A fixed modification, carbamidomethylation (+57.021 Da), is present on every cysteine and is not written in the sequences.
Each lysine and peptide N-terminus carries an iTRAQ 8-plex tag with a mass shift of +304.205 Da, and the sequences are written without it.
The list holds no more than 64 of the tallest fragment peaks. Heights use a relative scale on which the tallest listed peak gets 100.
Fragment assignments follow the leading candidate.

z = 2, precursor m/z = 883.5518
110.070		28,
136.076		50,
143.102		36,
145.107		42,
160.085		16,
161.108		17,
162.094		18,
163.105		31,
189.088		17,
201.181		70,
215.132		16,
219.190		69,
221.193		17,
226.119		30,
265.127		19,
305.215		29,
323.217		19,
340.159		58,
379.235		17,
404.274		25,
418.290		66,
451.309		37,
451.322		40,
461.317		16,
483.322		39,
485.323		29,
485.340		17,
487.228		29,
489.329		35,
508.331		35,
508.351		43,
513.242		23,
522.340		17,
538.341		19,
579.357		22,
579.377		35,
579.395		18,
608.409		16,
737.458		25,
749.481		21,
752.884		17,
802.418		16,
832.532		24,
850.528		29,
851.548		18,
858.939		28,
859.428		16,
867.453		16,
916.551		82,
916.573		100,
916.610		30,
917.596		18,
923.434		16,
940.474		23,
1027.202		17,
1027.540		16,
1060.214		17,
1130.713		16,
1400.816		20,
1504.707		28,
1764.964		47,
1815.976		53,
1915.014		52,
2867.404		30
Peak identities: 451.322 (y1 +K) | 538.341 (y2 +S) | 916.573 (y6) | 1130.713 (y8 +TI) | 418.290 (b1 +I) | 489.329 (b2 +A) | 737.458 (b4 +FT) | 850.528 (b5 +I) | 832.532 (b5-18) | 608.409 (a3)
Peptide call: IAFTIPPLASK (very high, 99%)
Chemical formula: C70[13C]14H140N18[15N]2O20; Precursor error: -4.1 ppm; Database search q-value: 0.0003

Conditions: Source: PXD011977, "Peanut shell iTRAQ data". Sample organism: Arachis hypogaea. Sample details: run type: fraction series; material: shell; extract: high-pH reversed-phase peptide fraction; itraq channels: mixed treatment conditions. The protein sample was treated with trypsin for digestion. Acquired on TripleTOF 5600.